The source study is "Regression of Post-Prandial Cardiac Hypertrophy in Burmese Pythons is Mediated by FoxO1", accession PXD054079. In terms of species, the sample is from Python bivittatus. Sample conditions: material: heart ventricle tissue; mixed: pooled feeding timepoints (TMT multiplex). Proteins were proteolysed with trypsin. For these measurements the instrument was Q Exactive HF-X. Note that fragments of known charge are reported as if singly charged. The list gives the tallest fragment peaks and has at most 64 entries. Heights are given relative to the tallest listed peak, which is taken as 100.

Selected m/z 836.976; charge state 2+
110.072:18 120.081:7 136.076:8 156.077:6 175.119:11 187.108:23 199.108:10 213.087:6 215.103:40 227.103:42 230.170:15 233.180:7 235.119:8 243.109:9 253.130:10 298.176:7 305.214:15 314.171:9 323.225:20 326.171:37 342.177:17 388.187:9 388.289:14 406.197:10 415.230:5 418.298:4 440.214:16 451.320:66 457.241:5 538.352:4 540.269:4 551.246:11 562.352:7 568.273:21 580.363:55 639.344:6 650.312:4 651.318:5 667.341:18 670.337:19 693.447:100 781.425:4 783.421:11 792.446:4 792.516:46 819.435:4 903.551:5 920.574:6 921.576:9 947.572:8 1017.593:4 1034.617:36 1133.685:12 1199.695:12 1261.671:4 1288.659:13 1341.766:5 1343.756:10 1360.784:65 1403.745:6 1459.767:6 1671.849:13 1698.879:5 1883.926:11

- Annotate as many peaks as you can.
  a(2) 187.108, int. PE-CO 199.108, b(2) 215.103, int. PE 227.103, int. NQ 243.109, intact tag 305.214, b(3) 314.171, int. VPE 326.171, int. VNQ 342.177, int. PEVN 440.214, y(1) 451.320, b(5) 540.269, y(2)-H2O 562.352, int. PEVNQ 568.273, y(2) 580.363, int. PEVNQV 667.341, y(3) 693.447, y(4) 792.516, y(5)-NH3 903.551, y(5) 920.574, y(6)-NH3 1017.593, y(6) 1034.617, y(7) 1133.685, y(9)-H2O 1341.766

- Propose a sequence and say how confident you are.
  1. DVVPEVNQVLEK(tmtpro) (prob. 0.99)

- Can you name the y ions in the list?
  y1, y2, y3, y4, y5, y6 and y7.

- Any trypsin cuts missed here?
  There are none.